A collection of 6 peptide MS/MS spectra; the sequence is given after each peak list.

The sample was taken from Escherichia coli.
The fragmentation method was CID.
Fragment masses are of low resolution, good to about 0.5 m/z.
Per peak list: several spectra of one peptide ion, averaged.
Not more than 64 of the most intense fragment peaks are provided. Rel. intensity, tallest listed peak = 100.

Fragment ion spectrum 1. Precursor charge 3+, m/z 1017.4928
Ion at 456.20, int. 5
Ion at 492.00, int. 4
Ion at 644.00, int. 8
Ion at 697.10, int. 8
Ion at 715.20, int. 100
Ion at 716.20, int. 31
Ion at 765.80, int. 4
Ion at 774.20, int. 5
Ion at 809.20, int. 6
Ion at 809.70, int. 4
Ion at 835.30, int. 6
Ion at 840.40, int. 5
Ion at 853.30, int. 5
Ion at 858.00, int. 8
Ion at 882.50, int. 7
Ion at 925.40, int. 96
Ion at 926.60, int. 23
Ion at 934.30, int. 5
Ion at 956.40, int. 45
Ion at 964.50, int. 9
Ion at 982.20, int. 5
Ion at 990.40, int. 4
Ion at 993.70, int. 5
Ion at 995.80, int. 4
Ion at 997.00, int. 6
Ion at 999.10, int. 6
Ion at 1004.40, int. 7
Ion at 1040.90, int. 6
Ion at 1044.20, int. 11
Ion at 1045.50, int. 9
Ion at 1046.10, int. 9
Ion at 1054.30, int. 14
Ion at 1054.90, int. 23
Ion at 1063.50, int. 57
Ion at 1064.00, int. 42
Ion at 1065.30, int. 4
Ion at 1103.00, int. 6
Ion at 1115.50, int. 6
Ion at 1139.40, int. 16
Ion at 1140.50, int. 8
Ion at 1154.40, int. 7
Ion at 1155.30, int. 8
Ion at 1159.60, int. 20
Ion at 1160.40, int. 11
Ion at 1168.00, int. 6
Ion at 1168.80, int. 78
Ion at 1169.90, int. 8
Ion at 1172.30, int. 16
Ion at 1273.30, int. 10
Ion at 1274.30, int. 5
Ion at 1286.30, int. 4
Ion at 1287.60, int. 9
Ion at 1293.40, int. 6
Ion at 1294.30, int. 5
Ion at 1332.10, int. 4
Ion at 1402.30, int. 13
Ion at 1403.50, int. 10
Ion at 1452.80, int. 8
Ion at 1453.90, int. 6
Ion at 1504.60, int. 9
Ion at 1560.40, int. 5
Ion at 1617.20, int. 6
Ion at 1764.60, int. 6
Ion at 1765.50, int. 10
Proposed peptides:
  C[Carbamidomethyl]PVVDTWWQTETGGFM[Oxidation]ITPLPGATELK (90%)
Matched intensity: 67%
From protein: Acetyl-coenzyme A synthetase (acs, P27550)
Fragment annotation: y(7) at 715.20; y(9) +PL at 925.40; y(11) +IT at 1139.40; y(15) 2+ at 774.20; b(8) at 1044.20; b(9) +Q at 1172.30; b(10) +T at 1273.30; b(11) +E at 1402.30; b(13) +TG at 1560.40; b(14) 2+ +G at 809.20; b(15) +F at 1764.60; b(16) 2+ +M[Oxidation] at 956.40; b(18) 2+ +IT at 1063.50; b(20) 2+ +PL at 1168.80; b(26) 2+ at 1452.80; y(7)-H2O at 697.10; b(9)-NH3 at 1155.30; b(18)-H2O 2+ at 1054.30; b(20)-H2O 2+ at 1159.60; y(7) 13C at 716.20; y(9) 13C at 926.60; y(11) 13C at 1140.50; b(10) 13C at 1274.30; b(11) 13C at 1403.50

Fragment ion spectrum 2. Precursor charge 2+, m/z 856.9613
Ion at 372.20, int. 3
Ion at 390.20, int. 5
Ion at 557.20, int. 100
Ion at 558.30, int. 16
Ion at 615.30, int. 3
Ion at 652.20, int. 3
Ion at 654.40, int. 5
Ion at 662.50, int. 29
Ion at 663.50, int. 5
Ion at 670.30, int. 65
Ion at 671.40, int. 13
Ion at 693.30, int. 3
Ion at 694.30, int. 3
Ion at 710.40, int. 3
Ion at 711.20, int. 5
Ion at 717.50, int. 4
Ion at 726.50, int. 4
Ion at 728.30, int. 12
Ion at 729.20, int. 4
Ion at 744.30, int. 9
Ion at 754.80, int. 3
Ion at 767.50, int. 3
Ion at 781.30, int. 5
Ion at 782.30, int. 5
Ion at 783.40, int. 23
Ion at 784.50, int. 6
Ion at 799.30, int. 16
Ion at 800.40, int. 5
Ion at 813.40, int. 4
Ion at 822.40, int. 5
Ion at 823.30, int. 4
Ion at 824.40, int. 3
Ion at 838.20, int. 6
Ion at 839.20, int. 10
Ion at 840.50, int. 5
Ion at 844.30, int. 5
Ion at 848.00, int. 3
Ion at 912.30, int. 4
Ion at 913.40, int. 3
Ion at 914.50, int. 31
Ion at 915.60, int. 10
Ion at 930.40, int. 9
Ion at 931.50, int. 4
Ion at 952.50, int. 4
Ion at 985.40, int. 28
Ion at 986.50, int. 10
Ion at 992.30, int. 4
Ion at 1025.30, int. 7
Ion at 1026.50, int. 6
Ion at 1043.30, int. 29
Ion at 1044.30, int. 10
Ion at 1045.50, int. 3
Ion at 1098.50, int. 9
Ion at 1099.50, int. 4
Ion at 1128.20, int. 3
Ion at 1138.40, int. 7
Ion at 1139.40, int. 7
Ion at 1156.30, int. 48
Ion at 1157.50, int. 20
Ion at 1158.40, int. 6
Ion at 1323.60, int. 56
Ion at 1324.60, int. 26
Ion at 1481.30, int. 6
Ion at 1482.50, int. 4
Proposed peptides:
  GFGQPQLAMILPLDGR (99%)
Matched intensity: 74%
From protein: Protein YcgL (ycgL, P0AB43)
Fragment annotation: y(5) at 557.20; y(6) +L at 670.30; y(7) +I at 783.40; y(8) +M at 914.50; y(9) +A at 985.40; y(10) +L at 1098.50; y(12) +PQ at 1323.60; y(12) 2+ at 662.50; y(13) 2+ +Q at 726.50; y(14) 2+ +G at 754.80; b(4) at 390.20; b(6) +PQ at 615.30; b(7) +L at 728.30; b(8) +A at 799.30; b(9) +M at 930.40; b(10) +I at 1043.30; y(6)-H2O at 652.20; b(4)-H2O at 372.20; b(7)-H2O at 710.40; b(7)-NH3 at 711.20; b(8)-H2O at 781.30; b(9)-H2O at 912.30; b(11)-NH3 at 1139.40; precursor-H2O 2+ at 848.00; y(5) 13C at 558.30; y(6) 13C at 671.40; b(7) 13C at 729.20; y(7) 13C at 784.50; b(8) 13C at 800.40; y(8) 13C at 915.60; b(9) 13C at 931.50; y(9) 13C at 986.50; b(10) 13C at 1044.30; y(10) 13C at 1099.50; y(12) 13C at 1324.60

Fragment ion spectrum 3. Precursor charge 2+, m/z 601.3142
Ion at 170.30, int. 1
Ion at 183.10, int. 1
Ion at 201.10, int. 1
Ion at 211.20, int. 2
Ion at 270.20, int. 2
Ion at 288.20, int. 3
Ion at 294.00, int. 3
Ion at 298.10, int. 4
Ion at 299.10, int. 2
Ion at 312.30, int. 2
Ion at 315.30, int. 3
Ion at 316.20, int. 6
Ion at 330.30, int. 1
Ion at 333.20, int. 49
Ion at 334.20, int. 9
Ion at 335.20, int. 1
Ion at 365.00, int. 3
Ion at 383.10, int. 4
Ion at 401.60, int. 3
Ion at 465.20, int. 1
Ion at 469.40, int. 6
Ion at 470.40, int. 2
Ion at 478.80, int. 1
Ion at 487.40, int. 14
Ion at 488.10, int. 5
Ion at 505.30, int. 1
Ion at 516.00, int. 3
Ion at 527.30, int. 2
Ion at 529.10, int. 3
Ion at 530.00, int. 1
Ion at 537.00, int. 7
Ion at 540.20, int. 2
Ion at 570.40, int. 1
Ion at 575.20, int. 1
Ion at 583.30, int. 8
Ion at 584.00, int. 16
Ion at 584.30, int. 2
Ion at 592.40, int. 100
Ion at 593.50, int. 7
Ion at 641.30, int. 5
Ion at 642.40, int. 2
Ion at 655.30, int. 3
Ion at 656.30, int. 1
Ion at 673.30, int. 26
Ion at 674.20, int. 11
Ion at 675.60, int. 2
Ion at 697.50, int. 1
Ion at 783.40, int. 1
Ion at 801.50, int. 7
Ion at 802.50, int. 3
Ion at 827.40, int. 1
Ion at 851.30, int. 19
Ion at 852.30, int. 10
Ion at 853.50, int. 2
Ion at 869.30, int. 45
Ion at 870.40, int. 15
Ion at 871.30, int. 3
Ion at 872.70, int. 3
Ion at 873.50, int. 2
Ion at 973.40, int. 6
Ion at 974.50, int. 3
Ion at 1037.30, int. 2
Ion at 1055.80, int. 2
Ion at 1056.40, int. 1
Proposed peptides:
  EVTAKPAGDWK (99%)
Matched intensity: 74%
From protein: Thiosulfate sulfurtransferase YnjE (ynjE, P78067)
Fragment annotation: y(2) +WK at 333.20; y(6) at 673.30; y(7) +K at 801.50; y(9) +TA at 973.40; y(9) 2+ at 487.40; y(10) 2+ +V at 537.00; b(5) at 529.10; b(9) at 869.30; y(2)-H2O at 315.30; y(2)-NH3 at 316.20; y(4)-NH3 at 488.10; y(6)-H2O at 655.30; b(3)-H2O at 312.30; b(4)-H2O at 383.10; b(9)-H2O at 851.30; precursor-H2O 2+ at 592.40; y(6) 13C at 674.20; y(7) 13C at 802.50; b(9)-H2O 13C at 852.30; b(9) 13C at 870.40; y(9) 13C at 974.50

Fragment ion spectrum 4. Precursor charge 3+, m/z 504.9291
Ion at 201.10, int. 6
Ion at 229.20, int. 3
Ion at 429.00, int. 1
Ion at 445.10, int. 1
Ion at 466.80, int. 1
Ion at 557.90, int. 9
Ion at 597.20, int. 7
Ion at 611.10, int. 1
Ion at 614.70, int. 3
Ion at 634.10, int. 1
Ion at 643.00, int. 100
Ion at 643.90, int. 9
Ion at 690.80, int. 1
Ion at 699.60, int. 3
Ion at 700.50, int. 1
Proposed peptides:
  DIGIM[Oxidation]DGDLLAVHK (90%)
Matched intensity: 83%
From protein: LexA repressor (lexA, P0A7C2)
Fragment annotation: y(10) 2+ at 557.90; y(11) 2+ +I at 614.70; y(12) 2+ +G at 643.00; y(13) 2+ +I at 699.60; b(2) +DI at 229.20; a(2) at 201.10

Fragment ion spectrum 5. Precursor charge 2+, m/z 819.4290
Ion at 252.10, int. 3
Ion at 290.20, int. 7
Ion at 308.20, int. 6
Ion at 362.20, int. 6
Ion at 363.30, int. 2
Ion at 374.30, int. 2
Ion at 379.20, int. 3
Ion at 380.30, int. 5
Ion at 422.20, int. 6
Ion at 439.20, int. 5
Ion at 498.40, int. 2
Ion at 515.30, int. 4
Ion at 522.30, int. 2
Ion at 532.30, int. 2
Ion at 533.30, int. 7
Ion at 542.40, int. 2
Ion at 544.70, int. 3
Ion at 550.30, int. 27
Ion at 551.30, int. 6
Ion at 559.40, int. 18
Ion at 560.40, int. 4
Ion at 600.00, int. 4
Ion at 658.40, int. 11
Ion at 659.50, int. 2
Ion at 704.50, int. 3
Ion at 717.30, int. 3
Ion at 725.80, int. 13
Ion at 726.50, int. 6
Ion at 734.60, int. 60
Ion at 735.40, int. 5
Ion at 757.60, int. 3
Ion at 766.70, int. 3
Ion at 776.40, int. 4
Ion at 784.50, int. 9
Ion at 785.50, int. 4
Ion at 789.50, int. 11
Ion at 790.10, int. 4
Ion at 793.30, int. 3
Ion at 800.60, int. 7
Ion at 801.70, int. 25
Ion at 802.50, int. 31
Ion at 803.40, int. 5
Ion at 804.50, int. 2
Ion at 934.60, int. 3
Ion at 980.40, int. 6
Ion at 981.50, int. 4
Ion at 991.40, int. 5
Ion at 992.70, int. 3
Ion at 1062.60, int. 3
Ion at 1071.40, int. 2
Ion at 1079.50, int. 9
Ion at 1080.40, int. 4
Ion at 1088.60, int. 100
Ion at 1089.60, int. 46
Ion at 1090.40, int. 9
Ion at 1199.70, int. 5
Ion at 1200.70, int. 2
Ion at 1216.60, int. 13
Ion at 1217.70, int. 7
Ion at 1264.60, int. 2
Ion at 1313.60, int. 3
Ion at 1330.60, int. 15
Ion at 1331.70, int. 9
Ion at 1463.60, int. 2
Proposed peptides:
  AVHNQPGLYVGQQAR (99%)
Matched intensity: 68%
From protein: Outer membrane protein Slp (slp, P37194)
Fragment annotation: y(3) +QAR at 374.30; y(5) +GQ at 559.40; y(6) +V at 658.40; y(8) +LY at 934.60; y(10) +PG at 1088.60; y(11) +Q at 1216.60; y(12) +N at 1330.60; y(13) 2+ +H at 734.60; b(3) +AVH at 308.20; b(4) +N at 422.20; b(5) +Q at 550.30; b(9) at 980.40; b(10) +V at 1079.50; b(12) +GQ at 1264.60; b(14) +QA at 1463.60; y(11)-NH3 at 1199.70; y(12)-NH3 at 1313.60; b(3)-H2O at 290.20; b(5)-H2O at 532.30; b(5)-NH3 at 533.30; b(10)-NH3 at 1062.60; a(5) at 522.30; a(8) at 789.50; b(5) 13C at 551.30; y(5) 13C at 560.40; y(6) 13C at 659.50; b(9) 13C at 981.50; b(10) 13C at 1080.40; y(10) 13C at 1089.60; y(11)-NH3 13C at 1200.70; y(11) 13C at 1217.70; y(12) 13C at 1331.70

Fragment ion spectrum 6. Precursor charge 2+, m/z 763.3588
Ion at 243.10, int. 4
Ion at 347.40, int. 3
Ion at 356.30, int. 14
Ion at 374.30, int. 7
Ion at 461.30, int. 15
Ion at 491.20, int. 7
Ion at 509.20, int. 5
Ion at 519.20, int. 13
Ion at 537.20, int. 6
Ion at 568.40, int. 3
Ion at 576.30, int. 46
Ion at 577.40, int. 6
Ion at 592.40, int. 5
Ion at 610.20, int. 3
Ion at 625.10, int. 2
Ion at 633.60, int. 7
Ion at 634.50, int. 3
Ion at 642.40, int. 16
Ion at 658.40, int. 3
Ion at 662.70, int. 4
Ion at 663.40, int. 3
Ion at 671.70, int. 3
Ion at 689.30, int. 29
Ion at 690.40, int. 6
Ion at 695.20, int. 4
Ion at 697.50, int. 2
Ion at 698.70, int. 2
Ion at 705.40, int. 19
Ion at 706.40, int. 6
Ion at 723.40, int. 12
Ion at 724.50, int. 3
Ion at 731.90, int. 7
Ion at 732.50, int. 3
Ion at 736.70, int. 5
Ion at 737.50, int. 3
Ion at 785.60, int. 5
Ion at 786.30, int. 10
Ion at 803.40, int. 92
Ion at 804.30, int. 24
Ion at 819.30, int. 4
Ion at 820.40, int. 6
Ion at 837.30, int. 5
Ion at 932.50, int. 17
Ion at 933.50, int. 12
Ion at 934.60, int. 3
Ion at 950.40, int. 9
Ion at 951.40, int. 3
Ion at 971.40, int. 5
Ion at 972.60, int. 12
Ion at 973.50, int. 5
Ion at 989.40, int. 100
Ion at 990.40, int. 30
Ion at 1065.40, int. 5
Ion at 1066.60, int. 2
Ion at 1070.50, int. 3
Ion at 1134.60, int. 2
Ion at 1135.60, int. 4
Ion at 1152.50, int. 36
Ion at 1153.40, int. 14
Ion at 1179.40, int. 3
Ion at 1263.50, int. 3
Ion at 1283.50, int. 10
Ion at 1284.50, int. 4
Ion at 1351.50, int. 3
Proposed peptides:
  ELMYWNLDNTAR (99%)
Matched intensity: 83%
From protein: Soluble lytic murein transglycosylase (slt, P0AGC3)
Fragment annotation: y(4) at 461.30; y(5) +D at 576.30; y(6) +L at 689.30; y(7) +N at 803.40; y(8) +W at 989.40; y(9) +Y at 1152.50; y(10) +M at 1283.50; y(10) 2+ at 642.40; b(2) +EL at 243.10; b(4) +MY at 537.20; b(5) +W at 723.40; b(6) +N at 837.30; b(7) +L at 950.40; b(8) +D at 1065.40; b(9) +N at 1179.40; b(11) +TA at 1351.50; y(7)-NH3 at 786.30; y(8)-H2O at 971.40; b(4)-H2O at 519.20; b(5)-H2O at 705.40; b(6)-H2O at 819.30; b(6)-NH3 at 820.40; b(7)-H2O at 932.50; b(10)-NH3 at 1263.50; a(4) at 509.20; a(5) at 695.20; y(5) 13C at 577.40; y(6) 13C at 690.40; b(5)-H2O 13C at 706.40; b(5) 13C at 724.50; y(7) 13C at 804.30; b(7)-H2O 13C at 933.50; b(7) 13C at 951.40; y(8) 13C at 990.40; b(8) 13C at 1066.60; y(9) 13C at 1153.40; y(10) 13C at 1284.50